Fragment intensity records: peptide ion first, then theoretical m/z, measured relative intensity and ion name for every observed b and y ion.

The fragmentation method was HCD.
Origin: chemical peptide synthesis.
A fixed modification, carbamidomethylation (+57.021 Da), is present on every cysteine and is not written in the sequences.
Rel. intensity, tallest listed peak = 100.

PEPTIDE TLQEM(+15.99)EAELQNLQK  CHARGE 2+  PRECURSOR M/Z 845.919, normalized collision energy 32
147.113  28 y1
215.139  72 b2
275.171  45 y2
343.198  41 b3
388.255  39 y3
472.240  27 b4
502.298  91 y4
610.303  5 y10++
619.276  8 b5
630.357  71 y5
743.441  98 y6
748.318  10 b6
819.355  8 b7
872.484  85 y7
943.521  100 y8
948.398  12 b8
1061.482  2 b9
1072.563  71 y9
1219.599  45 y10
1348.641  42 y11
1476.700  8 y12

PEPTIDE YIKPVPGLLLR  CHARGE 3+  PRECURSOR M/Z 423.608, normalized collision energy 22
175.119  3 y1
201.147  4 y3++
251.655  1 b4++
257.689  3 y4++
277.155  7 b2
288.203  16 y2
301.189  3 b5++
334.726  100 y6++
349.715  4 b6++
378.226  4 b7++
384.261  1 y7++
401.287  34 y3
405.250  2 b3
432.787  1 y8++
434.768  5 b8++
491.310  1 b9++
496.834  29 y9++
502.302  3 b4
514.371  12 y4
553.376  4 y10++
571.393  47 y5
601.371  31 b5
668.445  30 y6
755.445  13 b7
767.514  1 y7
864.567  5 y8
868.529  5 b8
981.613  1 b9

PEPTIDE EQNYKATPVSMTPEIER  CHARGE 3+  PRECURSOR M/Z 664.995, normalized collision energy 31
175.119  9 y1
258.108  2 b2
322.174  25 y5++
372.698  8 y6++
417.246  8 y3
466.727  2 b8++
535.215  3 b4
546.288  6 y4
559.777  3 b10++
643.341  100 y5
665.837  35 y12++
744.389  26 y6
835.394  12 b7
875.429  15 y7
932.467  7 y16++
962.461  40 y8
1061.530  10 y9
1118.548  6 b10
1158.582  4 y10

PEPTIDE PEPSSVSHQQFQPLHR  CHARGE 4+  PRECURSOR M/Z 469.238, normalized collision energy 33
156.593  2 y2++
175.119  20 y1
227.103  46 b2
261.661  14 y4++
312.178  20 y2
324.155  1 b3
411.193  2 b8++
425.262  11 y3
475.222  5 b9++
498.219  5 b5
522.315  100 y4
527.283  1 y8++
539.252  24 b10++
549.950  10 y14+++
567.278  2 b15+++
595.812  5 y9++
597.288  3 b6
612.786  4 b11++
639.329  6 y10++
650.373  7 y5
688.863  3 y11++
732.379  8 y12++
775.895  17 y13++
797.442  8 y6
850.413  2 b15++
925.500  6 y7
1053.559  4 y8

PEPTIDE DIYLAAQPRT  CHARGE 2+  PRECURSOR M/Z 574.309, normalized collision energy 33
120.066  1 y1
229.118  43 b2
276.167  1 y2
286.661  1 y5++
322.180  1 y6++
373.219  36 y3
378.722  1 y7++
392.182  43 b3
460.253  1 y8++
501.278  16 y4
505.266  6 b4
514.780  1 b9++
572.315  49 y5
576.303  3 b5
643.352  100 y6
647.340  1 b6
756.436  44 y7
919.500  31 y8

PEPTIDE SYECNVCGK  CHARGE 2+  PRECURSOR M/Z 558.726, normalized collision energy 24
147.113  2 y1
204.134  16 y2
251.103  45 b2
364.165  27 y3
369.157  1 y6++
380.145  12 b3
433.678  16 y7++
463.233  8 y4
515.210  13 y8++
540.176  2 b4
577.276  15 y5
654.219  1 b5
737.307  48 y6
753.287  5 b6
866.349  100 y7
913.318  3 b7
970.339  1 b8
1029.413  1 y8

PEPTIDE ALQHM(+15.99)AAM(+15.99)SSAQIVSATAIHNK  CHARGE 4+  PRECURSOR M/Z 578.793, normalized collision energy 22
131.081  6 y2++
147.113  23 y1
185.128  31 b2
261.156  10 y2
313.187  10 b3
334.663  16 b6++
370.181  23 b7++
421.230  18 y8++
443.699  25 b8++
470.764  23 y9++
525.272  21 y15+++
572.630  100 y17+++
582.336  13 y5
591.336  17 y11++
626.854  23 y12++
630.279  31 b12++
667.328  11 y19+++
668.318  20 b6
670.370  25 y13++
683.383  28 y6
686.821  17 b13++
710.014  25 y20+++
713.886  66 y14++
739.356  25 b7
787.404  44 y15++
841.453  58 y8
940.521  16 y9

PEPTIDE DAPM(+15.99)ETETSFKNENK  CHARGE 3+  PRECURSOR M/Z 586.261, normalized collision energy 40
147.113  56 y1
187.071  46 b2
261.156  94 y2
284.124  6 b3
316.672  10 y5++
390.198  32 y3
390.206  32 y6++
431.159  6 b4
433.722  11 y7++
484.246  21 y8++
504.241  100 y4
548.767  5 y9++
560.202  4 b5
599.291  16 y10++
632.336  61 y5
663.812  14 y11++
737.330  8 y12++
779.405  35 y6
785.856  4 y13++
821.375  3 y14++
866.437  35 y7
967.484  30 y8
1096.527  14 y9
1197.575  12 y10
1326.617  4 y11